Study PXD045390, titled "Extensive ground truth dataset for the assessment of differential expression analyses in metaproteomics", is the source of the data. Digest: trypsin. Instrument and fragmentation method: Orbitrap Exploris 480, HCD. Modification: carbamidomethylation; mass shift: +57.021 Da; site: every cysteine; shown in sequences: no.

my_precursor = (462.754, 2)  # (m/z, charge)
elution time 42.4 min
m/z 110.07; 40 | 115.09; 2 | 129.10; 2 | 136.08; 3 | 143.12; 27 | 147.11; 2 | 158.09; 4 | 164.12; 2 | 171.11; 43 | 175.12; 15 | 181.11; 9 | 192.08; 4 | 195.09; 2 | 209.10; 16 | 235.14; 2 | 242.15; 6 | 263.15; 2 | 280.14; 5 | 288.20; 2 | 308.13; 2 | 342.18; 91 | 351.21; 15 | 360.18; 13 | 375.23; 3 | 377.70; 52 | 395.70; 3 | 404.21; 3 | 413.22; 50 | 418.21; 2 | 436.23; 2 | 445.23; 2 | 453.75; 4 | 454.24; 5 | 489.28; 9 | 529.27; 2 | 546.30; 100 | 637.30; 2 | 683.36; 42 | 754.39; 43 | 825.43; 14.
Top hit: VAAHGNSLR
Certainty: high, 99%
Calculated monoisotopic mass: 923.4937 Da
Share of listed intensity explained: 90%
Backbone bonds with an ion: 8 of 8
Precursor neutral mass: 923.493 Da
Cleavage: one end was not made by the enzyme
Order not fixed by the main ion series: none
Peak annotations:
mz,ion
110.07,imm. H
143.12,a2
158.09,y1-17
171.11,b2
175.12,y1
181.11,internal-AH-28
209.10,internal-AH
242.15,b3
280.14,internal-AAH
288.20,y2
342.18,y6(2+)
375.23,y3
377.70,y7(2+)
404.21,y8-18(2+)
413.22,y8(2+)
436.23,b5
453.75,p-18(2+)
489.28,y4
529.27,y5-17
546.30,y5
637.30,b7
683.36,y6
754.39,y7
825.43,y8